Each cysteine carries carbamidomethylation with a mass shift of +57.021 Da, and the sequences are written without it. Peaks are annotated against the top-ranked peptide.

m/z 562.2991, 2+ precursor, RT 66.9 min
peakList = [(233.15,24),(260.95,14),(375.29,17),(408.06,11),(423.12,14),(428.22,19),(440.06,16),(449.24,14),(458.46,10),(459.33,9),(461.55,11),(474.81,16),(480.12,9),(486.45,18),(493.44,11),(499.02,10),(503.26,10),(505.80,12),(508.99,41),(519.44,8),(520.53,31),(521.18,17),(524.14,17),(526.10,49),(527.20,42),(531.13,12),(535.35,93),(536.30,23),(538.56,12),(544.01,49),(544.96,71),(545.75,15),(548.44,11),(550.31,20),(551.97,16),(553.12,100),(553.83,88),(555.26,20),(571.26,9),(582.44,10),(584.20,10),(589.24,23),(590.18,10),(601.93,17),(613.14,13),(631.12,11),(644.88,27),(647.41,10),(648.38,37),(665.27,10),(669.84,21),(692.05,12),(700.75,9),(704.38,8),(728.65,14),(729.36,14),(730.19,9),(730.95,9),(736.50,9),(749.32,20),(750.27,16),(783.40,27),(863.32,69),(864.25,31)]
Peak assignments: y4 at 535.35; y5 at 648.38; y7 at 863.32; b5 at 589.24; b5-H2O at 571.26; a2 at 233.15; y3 or b3 at 375.29; y6 or b6 at 749.32; precursor-H2O 2+ at 553.12; y4 isotope at 536.30; b5 isotope at 590.18; y7 isotope at 864.25
Candidate peptides:
- IFNTLCSLR, 0.99
Chemical formula: C49H82N14O14S
Monoisotopic mass: 1122.5856 Da
Bonds covered: 3 of 8
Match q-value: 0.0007
Precursor neutral mass: 1122.584 Da
Order taken from the database: I1-F2, N3-T4, C6-R9

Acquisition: The analysed material came from Pieris rapae rapae. Sample details: health: wild-caught adult male. Cleavage enzyme: trypsin. Measured on Orbitrap Fusion Lumos (CID). MS2 resolution: low (0.5 m/z tolerance).